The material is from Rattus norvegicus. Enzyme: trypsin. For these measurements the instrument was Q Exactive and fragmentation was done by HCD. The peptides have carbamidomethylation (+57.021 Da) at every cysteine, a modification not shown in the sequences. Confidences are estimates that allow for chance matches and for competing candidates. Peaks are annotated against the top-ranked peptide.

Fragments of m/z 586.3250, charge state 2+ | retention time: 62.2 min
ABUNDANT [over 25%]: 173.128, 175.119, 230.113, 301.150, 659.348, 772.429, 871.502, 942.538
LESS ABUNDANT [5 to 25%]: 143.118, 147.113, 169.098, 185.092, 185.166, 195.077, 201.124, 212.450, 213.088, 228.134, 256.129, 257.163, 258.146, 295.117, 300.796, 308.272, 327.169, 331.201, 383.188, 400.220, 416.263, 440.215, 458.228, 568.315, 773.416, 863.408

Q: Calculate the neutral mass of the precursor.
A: That works out to 1170.635 Da: (m/z − 1.00728) × 2.

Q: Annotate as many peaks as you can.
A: 175.119: y1+ +R; 416.263: y3+ +IQ; 659.348: y5+ +NE; 772.429: y6+ +I; 871.502: y7+ +V; 942.538: y8+ +A; 230.113: b2+ +TQ; 301.150: b3+ +A; 400.220: b4+ +V; 213.088: b2-NH3+; 228.134: int(IN)

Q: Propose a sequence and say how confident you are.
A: TQAVINEIQR [99%]